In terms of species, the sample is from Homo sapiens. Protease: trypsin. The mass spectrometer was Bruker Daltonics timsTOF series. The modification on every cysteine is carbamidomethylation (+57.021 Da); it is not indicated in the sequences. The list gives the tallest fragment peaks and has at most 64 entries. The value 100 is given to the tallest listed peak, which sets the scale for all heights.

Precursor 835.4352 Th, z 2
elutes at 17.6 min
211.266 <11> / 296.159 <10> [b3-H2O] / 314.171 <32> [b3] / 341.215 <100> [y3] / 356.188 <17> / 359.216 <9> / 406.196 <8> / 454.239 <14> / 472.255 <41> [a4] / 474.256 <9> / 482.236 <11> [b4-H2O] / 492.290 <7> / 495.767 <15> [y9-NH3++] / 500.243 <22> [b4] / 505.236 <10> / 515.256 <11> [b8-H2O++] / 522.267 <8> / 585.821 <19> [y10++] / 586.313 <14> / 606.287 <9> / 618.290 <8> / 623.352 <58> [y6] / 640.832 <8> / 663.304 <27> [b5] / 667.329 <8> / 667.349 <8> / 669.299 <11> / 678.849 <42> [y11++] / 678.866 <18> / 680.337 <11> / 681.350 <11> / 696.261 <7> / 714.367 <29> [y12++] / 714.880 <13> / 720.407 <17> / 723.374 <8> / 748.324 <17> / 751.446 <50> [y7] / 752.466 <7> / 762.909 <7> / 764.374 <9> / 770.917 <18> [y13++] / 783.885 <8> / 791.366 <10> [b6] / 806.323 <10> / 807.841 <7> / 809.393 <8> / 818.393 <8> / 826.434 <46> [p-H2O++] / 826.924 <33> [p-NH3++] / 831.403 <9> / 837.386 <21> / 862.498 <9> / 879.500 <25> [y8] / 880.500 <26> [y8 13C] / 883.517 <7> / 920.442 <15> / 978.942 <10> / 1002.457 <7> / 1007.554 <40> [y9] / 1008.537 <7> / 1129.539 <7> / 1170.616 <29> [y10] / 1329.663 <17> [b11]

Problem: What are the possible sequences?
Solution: ELAWYQQKPGQPPK, almost certain

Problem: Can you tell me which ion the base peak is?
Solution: Peak m/z 341.215 -> y3: the last 3 residues (PPK), charge 1+.

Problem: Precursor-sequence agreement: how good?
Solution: Since the calculated m/z is 835.4385, the error works out to -3.9 ppm.

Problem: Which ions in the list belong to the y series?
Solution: y3, y6, y7, y8, y9, y10, y11, y12 and y13.